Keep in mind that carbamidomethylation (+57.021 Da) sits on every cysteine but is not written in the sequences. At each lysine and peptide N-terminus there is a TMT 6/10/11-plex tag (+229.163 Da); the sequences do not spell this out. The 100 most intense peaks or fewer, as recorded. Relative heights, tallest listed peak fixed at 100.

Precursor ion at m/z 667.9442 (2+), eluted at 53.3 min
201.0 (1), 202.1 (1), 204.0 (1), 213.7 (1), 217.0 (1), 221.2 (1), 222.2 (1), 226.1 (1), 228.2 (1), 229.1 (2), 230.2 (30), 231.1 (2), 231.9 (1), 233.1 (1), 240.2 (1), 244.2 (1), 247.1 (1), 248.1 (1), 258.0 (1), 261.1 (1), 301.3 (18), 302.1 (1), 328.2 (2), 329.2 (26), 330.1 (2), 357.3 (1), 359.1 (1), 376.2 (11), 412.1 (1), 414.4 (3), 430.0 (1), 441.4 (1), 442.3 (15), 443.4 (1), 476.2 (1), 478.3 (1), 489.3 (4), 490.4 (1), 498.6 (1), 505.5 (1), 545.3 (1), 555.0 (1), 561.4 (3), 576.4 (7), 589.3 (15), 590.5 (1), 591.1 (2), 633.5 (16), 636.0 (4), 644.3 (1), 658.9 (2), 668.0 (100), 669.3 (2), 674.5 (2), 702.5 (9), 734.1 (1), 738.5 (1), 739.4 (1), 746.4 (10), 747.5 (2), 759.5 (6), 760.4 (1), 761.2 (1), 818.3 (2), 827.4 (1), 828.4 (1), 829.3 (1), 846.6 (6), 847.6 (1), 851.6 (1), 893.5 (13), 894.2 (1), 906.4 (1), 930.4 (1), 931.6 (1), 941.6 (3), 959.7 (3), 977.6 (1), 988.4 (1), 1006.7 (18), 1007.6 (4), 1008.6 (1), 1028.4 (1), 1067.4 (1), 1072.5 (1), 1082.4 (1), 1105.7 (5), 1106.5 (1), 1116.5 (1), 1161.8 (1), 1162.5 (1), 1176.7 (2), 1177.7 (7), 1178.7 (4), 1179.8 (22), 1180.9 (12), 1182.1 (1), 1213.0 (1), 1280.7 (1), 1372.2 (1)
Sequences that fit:
1. VLFLGSLK [0.99]
Calculated mass: 1333.8739 Da
Mass error: -0.0 ppm
Share of listed intensity explained: 46%
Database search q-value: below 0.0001
Precursor neutral mass: 1333.874 Da
Marked peaks: 376.2 (y1+), 489.3 (y2+), 576.4 (y3+), 633.5 (y4+), 746.4 (y5+), 893.5 (y6+), 1006.7 (y7+), 329.2 (b1+), 442.3 (b2+), 589.3 (b3+), 702.5 (b4+), 759.5 (b5+), 846.6 (b6+), 959.7 (b7+), 941.6 (b7-H2O+), 301.3 (a1+), 414.4 (a2+), 561.4 (a3+), 674.5 (a4+), 931.6 (a7+), 658.9 (p-H2O++), 443.4 (b2+ M+1), 490.4 (y2+ M+1), 590.5 (b3+ M+1), 747.5 (y5+ M+1), 760.4 (b5+ M+1), 847.6 (b6+ M+1), 1007.6 (y7+ M+1)

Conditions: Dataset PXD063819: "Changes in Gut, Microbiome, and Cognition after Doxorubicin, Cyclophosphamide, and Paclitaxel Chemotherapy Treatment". The sample is from Mus musculus. The sample was digested using trypsin. MS instrument: Orbitrap Eclipse. MS2 resolution: low (0.5 m/z tolerance).